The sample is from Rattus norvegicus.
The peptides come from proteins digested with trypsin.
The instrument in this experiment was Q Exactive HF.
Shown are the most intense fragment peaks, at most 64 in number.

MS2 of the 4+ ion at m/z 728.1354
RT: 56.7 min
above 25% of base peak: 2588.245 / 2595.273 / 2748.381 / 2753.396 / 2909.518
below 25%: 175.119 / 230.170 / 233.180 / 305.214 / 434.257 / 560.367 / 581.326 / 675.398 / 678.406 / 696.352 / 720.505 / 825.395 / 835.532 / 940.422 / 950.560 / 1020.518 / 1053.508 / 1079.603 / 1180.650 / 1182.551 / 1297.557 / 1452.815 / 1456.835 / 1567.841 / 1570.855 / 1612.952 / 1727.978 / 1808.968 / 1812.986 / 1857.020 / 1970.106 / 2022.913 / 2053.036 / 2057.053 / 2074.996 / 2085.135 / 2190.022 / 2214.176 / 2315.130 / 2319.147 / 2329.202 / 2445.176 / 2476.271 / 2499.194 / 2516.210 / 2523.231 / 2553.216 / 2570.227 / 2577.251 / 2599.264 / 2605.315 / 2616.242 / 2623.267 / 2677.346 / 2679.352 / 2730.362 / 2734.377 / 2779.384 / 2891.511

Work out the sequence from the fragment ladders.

The neutral mass calculated from the precursor m/z 728.1354 and charge 4+ is 2908.512 Da.

Reading the y ions from the C-terminus, with water plus a proton (19.018) as the start:
y1 175.119: +156.101 = R
y3 720.505: +545.386 = a mass that would fit K(+304.21) + L/I
y4 835.532: +115.027 = D
y5 950.560: +115.028 = perhaps D
y6 1079.603: +129.043 = E
y7 1180.650: +101.047 = T
y8 1612.952: +432.302 = K(+304.21)
y9 1727.978: +115.026 = D
y10 1857.020: +129.042 = E
y11 1970.106: +113.086 = L/I
y12 2085.135: +115.029 = D
y13 2214.176: +129.041 = E
y14 2329.202: +115.026 = D
y15 2476.271: +147.069 = F
Remaining mass between the last y ion and MH+: 433.25 = E with the terminal +304.21

Reading the b ions from the N-terminus, with a proton (1.007) as the start:
b1 434.257: +433.250 = E with the terminal +304.21
b2 581.326: +147.069 = F
b3 696.352: +115.026 = D
b4 825.395: +129.043 = E
b5 940.422: +115.027 = D
b6 1053.508: +113.086 = L/I
b7 1182.551: +129.043 = E
b? 2074.996: +892.445 = an unassigned stretch
b? 2190.022: +115.026 = D
Step from the final b ion to the whole peptide (MH+ - H2O): 701.49 = an unassigned stretch

Result: (tmtpro)-EFDEDLEDK(tmtpro)TE<gap 115.028>D<gap 545.386>R, incomplete where a mass is shown. Read L as L or I.

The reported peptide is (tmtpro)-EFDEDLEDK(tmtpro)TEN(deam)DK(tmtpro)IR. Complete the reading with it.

The gap of 115.028 is N(deam), calculated 115.027.
The gap of 545.386 is K(tmtpro)I, calculated 545.386.
The peptide's calculated mass is 2908.512 Da.

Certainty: near certain
Marked peaks: 175.12 is y1 | 720.51 is y3 | 835.53 is y4 | 950.56 is y5 | 1079.60 is y6 | 1180.65 is y7 | 1612.95 is y8 | 1727.98 is y9 | 1857.02 is y10 | 1970.11 is y11 | 2085.14 is y12 | 2214.18 is y13 | 2329.20 is y14 | 2476.27 is y15 | 434.26 is b1 | 581.33 is b2 | 696.35 is b3 | 825.40 is b4 | 940.42 is b5 | 1053.51 is b6 | 1182.55 is b7 | 2075.00 is b12 | 2190.02 is b13 | 2605.32 is b14-NH3 | 2909.52 is p | 305.21 is intact tag